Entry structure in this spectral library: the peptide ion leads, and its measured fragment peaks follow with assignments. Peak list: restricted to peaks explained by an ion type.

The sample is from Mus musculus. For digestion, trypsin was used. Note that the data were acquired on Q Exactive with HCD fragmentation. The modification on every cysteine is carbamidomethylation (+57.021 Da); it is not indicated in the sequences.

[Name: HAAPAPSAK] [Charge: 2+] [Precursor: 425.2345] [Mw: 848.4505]
mass/charge    INTENSITY      ion
============================================
60.04          39             imm. S
70.07          442            imm. P
84.08          412            imm. K-NH3
101.11         43             imm. K
110.07         999            imm. H
115.09         56             int(AA-CO)
129.10         451            y1-H2O
130.09         223            y1-NH3
131.08         24             int(SA-CO)
141.10         28             int(AP-CO)
143.08         28             int(AA)
147.11         380            y1
157.10         40             int(PS-CO)
159.08         58             int(SA)
167.08         38             int(PS-H2O)
169.10         59             int(AP)
181.11         279            a2
185.09         28             int(PS)
200.14         27             y2-H2O
201.12         57             y2-NH3
209.10         695            b2
218.15         145            y2
238.12         31             int(APS-H2O)
240.13         27             int(AAP)
256.13         55             int(APS)
262.13         199            b3-H2O
280.14         170            b3
305.18         56             y3
307.65         54             b7-H2O^2
353.18         23             int(PAPS)
384.22         29             y4-H2O
402.23         289            y4
448.23         147            b5
473.27         38             y5
570.32         201            y6
614.30         45             b7-H2O
632.32         44             b7
641.36         193            y7
675.35         28             a8
703.36         26             b8
712.40         123            y8
Confidence: 99%

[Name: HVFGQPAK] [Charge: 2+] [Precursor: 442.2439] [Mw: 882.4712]
mass/charge    INTENSITY      ion
============================================
70.07          561            imm. P
72.08          137            imm. V
84.04          105            imm. Q-NH3
84.08          222            imm. K-NH3
101.07         98             imm. Q
101.11         14             imm. K
110.07         999            imm. H
120.08         18             imm. F
129.10         311            y1-H2O
130.09         195            y1-NH3
141.10         45             int(PA-CO)
147.11         316            y1
169.10         59             int(PA)
186.09         14             int(GQ)
200.14         15             y2-H2O
209.14         625            a2
218.15         58             y2
219.15         23             int(VF-CO)
237.13         525            b2
247.14         18             int(VF)
285.14         53             b5^2
297.19         23             y3-H2O
315.20         368            y3
333.16         35             int(FGQ)
333.67         16             b6^2
366.19         45             b3-H2O
426.24         23             y4-NH3
500.28         38             y5
569.28         224            b5
630.32         11             y6-NH3
647.35         253            y6
729.39         11             y7-NH3
746.42         115            y7
Confidence: 99%